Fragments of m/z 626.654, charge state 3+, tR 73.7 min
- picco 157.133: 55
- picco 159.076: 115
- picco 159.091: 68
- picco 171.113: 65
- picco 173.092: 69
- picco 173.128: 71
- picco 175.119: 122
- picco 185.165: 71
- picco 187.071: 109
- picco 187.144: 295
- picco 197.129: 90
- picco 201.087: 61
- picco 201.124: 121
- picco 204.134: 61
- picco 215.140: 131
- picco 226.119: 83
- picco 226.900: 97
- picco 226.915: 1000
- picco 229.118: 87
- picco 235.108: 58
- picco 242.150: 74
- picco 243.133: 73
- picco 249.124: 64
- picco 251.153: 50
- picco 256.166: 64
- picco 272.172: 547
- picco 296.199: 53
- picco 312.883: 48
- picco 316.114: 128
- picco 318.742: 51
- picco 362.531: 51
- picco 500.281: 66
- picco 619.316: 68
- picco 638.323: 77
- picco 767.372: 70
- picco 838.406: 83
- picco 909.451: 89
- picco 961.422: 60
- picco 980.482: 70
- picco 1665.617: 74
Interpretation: DAEIVGLGAAAAAETAFGSR via the M+1 peak (confidence 90%)
Elemental formula: C80H129N23O29
Theoretical neutral mass: 1875.9327 Da
Backbone bonds with an ion: 8 of 19
Protein match: Non-muscle myosin II heavy chain (Q8SWQ7)
Order not shown by the fragments: D1-A2, I4-A10, T15-S19
Fragment assignments:
b3+ 316.114
y1+ 175.119
a2+ 159.076
b2+ 187.071
y9+ 909.451
y8+ 838.406
y6+ 638.323
y10+ 980.482
y7+ 767.372

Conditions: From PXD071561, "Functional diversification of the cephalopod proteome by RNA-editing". The sample is from Doryteuthis pealeii. Cleavage enzyme: trypsin. The peptide ions were fragmented by HCD; the mass spectrometer was Orbitrap Exploris 480.